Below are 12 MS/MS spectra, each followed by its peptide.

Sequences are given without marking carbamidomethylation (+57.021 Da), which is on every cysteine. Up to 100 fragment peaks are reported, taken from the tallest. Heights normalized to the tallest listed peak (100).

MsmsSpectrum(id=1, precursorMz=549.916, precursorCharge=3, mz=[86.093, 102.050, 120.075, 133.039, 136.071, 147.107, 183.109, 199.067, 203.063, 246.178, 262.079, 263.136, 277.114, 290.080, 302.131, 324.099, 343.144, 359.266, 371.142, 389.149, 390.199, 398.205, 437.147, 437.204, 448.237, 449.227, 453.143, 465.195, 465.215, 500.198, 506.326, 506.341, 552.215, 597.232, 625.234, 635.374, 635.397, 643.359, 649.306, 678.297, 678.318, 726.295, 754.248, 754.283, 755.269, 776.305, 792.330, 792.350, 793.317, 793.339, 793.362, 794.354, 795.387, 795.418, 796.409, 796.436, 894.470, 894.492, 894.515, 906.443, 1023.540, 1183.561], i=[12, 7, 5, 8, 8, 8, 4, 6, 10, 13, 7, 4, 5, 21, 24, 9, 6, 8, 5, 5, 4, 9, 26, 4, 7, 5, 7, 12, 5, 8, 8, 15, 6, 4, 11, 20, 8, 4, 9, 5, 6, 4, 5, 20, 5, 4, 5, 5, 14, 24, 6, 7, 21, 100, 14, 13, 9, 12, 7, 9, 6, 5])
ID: SDVYCEVCEFLVK (confident, 99%)
Explained peaks:
b2 203.063
y2 246.178
b3 302.131
y3 359.266
CEV internal 389.149
EFL internal 390.199
y6²⁺ 398.205
CEF internal 437.147
a4 437.204
YCE internal 453.143
b4 465.195
y4 506.341
VYCE internal 552.215
a5 597.232
b5 625.234
y5 635.374
b6 754.283
y6 795.418
y7 894.470
y9 1183.561

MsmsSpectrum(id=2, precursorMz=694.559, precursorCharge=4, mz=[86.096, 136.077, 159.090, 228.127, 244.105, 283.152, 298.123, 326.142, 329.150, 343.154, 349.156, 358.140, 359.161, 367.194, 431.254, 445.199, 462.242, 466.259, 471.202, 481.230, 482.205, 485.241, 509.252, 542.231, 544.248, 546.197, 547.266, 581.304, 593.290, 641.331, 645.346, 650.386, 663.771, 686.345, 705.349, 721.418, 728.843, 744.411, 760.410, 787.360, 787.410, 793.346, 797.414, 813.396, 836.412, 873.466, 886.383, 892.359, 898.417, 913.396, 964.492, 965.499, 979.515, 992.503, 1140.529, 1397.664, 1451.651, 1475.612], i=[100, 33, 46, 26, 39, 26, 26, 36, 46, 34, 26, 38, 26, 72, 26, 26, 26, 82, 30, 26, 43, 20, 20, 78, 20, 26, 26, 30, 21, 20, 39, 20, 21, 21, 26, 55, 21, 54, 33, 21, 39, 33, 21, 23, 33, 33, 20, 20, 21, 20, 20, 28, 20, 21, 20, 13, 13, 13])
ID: (ac)-AGWNAYIDNLM(ox)ADGTCQDAAIVGYK (probable, 90%)
Explained peaks:
L/I immonium 86.096
Y immonium 136.077
W immonium 159.090
y3 367.194
y4 466.259
b4 471.202
b5 542.231
y6 650.386
y7 721.418
y17-NH3²⁺ 913.396
y9 964.492
y13 1397.664
y14-NH3 1451.651
b13-H2O 1475.612

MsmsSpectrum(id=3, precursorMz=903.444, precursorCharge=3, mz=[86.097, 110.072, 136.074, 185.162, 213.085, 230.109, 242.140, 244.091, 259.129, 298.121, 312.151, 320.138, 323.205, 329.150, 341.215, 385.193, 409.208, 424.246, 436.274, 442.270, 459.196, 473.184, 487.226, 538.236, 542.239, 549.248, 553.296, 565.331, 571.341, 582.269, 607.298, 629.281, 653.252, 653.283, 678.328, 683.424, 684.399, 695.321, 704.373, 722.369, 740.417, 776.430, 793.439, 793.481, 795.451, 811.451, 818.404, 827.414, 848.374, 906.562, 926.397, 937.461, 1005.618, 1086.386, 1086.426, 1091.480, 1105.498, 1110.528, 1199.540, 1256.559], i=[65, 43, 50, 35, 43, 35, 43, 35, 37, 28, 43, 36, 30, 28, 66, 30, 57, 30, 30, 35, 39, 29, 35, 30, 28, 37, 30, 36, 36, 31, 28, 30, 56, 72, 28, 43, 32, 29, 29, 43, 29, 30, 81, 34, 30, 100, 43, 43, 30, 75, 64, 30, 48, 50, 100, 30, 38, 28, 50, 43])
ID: QLVLQTGALVLSDNGICCIDEFDK (probable, 90%)
Explained peaks:
L/I immonium 86.097
b3-H2O 323.205
b3 341.215
y3 409.208
b5-NH3 565.331
y5 653.283
b7 740.417
b8 811.451
y7 926.397
b10-H2O 1005.618
y8 1086.426

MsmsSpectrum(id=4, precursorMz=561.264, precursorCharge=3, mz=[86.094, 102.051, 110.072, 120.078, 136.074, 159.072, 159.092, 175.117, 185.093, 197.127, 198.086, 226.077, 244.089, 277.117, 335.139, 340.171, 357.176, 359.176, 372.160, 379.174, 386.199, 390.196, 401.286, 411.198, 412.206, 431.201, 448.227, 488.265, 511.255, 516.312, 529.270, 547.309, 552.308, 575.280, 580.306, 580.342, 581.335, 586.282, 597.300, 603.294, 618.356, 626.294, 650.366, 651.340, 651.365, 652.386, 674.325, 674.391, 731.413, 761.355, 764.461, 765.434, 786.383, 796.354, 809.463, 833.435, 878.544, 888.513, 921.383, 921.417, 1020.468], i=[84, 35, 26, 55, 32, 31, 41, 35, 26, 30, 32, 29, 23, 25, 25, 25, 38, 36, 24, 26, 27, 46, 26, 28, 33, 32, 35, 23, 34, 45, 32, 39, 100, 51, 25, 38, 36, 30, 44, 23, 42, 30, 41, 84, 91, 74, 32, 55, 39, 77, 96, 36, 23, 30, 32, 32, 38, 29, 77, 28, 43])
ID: GTGGIFEVCWNAAGDK (probable, 90%)
Explained peaks:
L/I immonium 86.094
F immonium 120.078
W immonium 159.092
b3-H2O 198.086
b5 386.199
y4 390.196
y6 575.280
y7 761.355
y8 921.383
b9 921.417
y9 1020.468

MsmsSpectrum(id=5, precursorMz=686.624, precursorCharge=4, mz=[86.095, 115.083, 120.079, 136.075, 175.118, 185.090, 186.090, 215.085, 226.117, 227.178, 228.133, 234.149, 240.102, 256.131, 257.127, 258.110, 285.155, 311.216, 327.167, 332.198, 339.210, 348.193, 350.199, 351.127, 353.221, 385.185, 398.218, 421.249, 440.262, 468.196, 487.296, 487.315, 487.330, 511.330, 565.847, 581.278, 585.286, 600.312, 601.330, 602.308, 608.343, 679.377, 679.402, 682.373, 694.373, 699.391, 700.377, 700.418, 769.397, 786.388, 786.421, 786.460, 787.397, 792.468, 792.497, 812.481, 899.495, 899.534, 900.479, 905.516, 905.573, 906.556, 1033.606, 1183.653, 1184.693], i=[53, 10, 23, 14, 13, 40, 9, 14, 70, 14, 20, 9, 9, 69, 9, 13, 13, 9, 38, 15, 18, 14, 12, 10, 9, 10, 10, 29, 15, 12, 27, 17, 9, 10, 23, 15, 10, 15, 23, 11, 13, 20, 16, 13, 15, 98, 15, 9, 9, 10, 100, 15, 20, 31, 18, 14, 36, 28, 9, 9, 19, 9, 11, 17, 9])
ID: (ac)-AAAAAEQQQFYLLLGNLLSPDNVVR (probable, 90%)
Explained peaks:
L/I immonium 86.095
F immonium 120.079
Y immonium 136.075
y1 175.118
b2 185.090
LL internal 227.178
a3 228.133
b3 256.131
QQ internal 257.127
EQ internal 258.110
LGN internal 285.155
b4 327.167
y6²⁺ 350.199
QQQ internal 385.185
y4 487.296
parent-NH3⁴⁺ 682.373
y6 699.391
y7-NH3 769.397
y7 786.421
y8 899.495
y11 1183.653

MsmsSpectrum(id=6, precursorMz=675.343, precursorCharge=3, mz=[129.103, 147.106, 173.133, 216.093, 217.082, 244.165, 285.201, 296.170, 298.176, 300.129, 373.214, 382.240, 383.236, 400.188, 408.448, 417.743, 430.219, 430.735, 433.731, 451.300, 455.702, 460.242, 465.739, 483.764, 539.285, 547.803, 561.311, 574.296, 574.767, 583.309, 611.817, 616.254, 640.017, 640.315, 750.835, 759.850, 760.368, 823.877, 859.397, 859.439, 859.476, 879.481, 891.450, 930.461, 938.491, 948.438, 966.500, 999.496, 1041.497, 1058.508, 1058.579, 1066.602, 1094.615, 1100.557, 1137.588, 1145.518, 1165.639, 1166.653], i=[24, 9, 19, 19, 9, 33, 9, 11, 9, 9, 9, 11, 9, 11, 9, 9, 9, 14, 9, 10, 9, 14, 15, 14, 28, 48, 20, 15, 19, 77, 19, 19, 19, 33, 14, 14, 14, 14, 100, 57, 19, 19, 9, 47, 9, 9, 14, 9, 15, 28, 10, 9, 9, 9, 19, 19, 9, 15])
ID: RKPPTANNSQAPSTNSEPK (probable, 90%)
Explained peaks:
y1-H2O 129.103
y2 244.165
b2 285.201
ANN internal 300.129
y3 373.214
y8²⁺ 430.219
y4 460.242
y9²⁺ 465.739
b9²⁺ 483.764
b10-NH3²⁺ 539.285
b11-H2O²⁺ 574.296
b11²⁺ 583.309
b8 879.481
y9 930.461
b9 966.500
y10-NH3 1041.497
y10 1058.508

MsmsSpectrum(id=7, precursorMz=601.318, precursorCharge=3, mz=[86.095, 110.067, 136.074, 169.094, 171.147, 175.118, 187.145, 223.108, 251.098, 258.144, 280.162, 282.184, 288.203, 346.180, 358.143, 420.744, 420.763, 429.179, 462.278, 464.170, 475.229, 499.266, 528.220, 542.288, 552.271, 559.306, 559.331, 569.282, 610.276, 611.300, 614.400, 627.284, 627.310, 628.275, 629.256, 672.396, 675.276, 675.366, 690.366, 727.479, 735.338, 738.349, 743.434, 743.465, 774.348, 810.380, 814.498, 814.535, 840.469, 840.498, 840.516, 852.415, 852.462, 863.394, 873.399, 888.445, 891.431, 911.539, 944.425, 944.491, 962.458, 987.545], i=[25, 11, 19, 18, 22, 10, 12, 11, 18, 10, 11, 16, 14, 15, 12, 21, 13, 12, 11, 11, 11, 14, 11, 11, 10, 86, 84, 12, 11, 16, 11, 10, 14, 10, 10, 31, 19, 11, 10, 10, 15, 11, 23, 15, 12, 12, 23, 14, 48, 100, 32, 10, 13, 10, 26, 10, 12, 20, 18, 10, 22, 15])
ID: VVQNDAYTAPALPSSIR (confident, 99%)
Explained peaks:
L/I immonium 86.095
Y immonium 136.074
a2 171.147
y1 175.118
y5²⁺ 280.162
y2 288.203
y8²⁺ 420.744
y5-NH3 542.288
b6-NH3 610.276
b6 627.310
y6 672.396
y7 743.434
y8 840.498
b8-H2O 873.399
b8 891.431
y9 911.539
b9 962.458

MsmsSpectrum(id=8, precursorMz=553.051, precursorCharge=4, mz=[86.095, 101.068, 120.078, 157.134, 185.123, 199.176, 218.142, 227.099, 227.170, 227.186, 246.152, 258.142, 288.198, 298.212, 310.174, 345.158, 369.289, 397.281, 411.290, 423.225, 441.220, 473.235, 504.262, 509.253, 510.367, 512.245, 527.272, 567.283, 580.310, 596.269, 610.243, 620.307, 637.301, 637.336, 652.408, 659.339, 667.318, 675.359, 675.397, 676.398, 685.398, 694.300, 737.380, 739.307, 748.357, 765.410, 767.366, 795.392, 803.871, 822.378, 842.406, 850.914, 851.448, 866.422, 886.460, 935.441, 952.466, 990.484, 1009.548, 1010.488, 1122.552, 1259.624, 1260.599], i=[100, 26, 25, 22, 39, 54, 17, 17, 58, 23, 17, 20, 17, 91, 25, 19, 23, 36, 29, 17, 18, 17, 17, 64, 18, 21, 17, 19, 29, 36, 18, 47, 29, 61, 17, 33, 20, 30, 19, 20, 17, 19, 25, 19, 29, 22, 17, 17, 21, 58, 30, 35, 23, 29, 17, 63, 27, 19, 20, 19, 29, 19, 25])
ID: ILALVPETIHDELQQSFQK (probable, 90%)
Explained peaks:
L/I immonium 86.095
F immonium 120.078
y2-NH3 258.142
b3 298.212
LALV internal 397.281
b4 411.290
y8²⁺ 504.262
b5 510.367
y14³⁺ 567.283
y5-NH3 620.307
y5 637.336
y12²⁺ 737.380
y6-NH3 748.357
y8-NH3 990.484
y9 1122.552
y10 1259.624

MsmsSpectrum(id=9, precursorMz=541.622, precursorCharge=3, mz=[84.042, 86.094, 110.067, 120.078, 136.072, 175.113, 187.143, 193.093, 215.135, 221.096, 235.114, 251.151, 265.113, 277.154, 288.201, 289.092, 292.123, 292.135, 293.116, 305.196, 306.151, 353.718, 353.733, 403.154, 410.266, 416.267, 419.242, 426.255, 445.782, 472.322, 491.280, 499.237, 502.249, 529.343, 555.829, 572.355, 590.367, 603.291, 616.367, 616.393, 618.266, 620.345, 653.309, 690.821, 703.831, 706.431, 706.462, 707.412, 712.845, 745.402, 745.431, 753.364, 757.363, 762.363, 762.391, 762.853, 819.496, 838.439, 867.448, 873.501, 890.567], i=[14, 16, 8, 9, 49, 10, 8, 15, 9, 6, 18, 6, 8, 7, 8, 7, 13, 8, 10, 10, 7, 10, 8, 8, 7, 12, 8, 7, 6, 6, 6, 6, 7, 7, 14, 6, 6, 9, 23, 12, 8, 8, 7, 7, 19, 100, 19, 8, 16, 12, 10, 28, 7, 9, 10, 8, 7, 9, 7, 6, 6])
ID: LTIYVCQESLQLR (probable, 90%)
Explained peaks:
L/I immonium 86.094
Y immonium 136.072
a2 187.143
b2 215.135
y2 288.201
y3 416.267
b4 491.280
y4 529.343
b5-H2O 572.355
y5 616.367
y6 745.431

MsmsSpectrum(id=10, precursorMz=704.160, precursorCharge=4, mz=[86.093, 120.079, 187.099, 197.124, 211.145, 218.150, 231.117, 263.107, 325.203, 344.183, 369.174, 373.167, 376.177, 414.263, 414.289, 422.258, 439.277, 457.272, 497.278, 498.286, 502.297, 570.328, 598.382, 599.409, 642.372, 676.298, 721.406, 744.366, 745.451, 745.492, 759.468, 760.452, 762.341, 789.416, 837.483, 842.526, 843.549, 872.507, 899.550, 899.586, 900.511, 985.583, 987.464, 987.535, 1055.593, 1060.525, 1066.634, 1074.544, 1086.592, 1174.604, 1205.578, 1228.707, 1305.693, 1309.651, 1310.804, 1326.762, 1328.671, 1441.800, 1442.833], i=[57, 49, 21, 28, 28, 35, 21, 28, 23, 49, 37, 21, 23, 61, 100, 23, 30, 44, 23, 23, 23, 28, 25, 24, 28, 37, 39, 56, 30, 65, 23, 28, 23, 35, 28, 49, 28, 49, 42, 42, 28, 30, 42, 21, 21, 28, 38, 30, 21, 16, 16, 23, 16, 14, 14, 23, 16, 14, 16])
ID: ITELLKPGDVLFDVFAGVGPFAIPVAK (probable, 90%)
Explained peaks:
F immonium 120.079
y2 218.150
b3 344.183
y4 414.263
b4 457.272
y6 598.382
b13²⁺ 721.406
y7 745.451
y8 842.526
y9 899.550
b10 1066.634
b12 1326.762
b13 1441.800

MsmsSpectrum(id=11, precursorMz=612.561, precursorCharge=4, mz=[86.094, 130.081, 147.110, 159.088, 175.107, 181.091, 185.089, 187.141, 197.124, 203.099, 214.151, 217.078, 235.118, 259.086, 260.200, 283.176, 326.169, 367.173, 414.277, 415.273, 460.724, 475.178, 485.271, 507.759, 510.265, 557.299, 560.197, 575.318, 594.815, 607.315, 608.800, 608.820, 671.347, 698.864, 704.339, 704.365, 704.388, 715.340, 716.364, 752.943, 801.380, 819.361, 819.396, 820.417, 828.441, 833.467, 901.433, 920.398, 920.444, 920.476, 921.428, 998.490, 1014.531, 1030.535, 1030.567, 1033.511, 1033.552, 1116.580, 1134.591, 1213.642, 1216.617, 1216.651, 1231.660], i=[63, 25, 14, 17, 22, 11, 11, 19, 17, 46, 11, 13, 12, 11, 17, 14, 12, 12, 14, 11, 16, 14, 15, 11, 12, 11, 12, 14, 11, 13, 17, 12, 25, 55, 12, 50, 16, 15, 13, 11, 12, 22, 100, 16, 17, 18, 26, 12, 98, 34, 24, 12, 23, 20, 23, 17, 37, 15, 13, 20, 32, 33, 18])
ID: TTITEPHHIWPTLTDEEWIK (probable, 90%)
Explained peaks:
L/I immonium 86.094
a2 175.107
b2-H2O 185.089
b2 203.099
PH internal 235.118
y2 260.200
y7²⁺ 460.724
y4-H2O 557.299
y4 575.318
y10-H2O²⁺ 607.315
b10²⁺ 608.800
PHHIW internal 671.347
b12-H2O²⁺ 698.864
y5 704.365
y6-H2O 801.380
y6 819.396
y7 920.444
b9 1030.535
y8 1033.511
b10 1216.617

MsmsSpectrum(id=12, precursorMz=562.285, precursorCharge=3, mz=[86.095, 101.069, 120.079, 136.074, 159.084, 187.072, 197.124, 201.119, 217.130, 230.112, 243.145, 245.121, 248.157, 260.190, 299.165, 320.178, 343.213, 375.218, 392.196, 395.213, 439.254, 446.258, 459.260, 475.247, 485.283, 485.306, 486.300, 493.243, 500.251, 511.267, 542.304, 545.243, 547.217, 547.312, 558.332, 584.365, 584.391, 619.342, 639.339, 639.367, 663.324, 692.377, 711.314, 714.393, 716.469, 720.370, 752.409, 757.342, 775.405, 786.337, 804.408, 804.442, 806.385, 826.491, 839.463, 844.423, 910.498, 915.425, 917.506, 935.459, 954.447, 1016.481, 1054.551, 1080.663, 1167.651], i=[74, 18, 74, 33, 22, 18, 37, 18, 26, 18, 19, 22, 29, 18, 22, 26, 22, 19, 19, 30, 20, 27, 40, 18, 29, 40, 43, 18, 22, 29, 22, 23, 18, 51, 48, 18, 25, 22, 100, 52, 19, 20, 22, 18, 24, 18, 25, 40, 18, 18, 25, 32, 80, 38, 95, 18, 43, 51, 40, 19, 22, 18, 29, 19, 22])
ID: VTTEASWASLPFFTK (probable, 90%)
Explained peaks:
L/I immonium 86.095
F immonium 120.079
y2 248.157
y5²⁺ 320.178
PFF internal 392.196
PFFT internal 493.243
y4 542.304
y5 639.339
b7-H2O 757.342
y7 839.463
y8 910.498
b9-H2O 915.425

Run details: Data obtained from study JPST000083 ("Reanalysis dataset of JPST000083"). The sample under study is from Homo sapiens. Deep proteome profiling of a human induced pluripotent stem cell line by single-shot LC-MS/MS on a two-meter monolithic silica C18 capillary column without prefractionation. there are no experimental groups. Enzymatic digestion was performed using trypsin. Source instrument: TripleTOF 5600.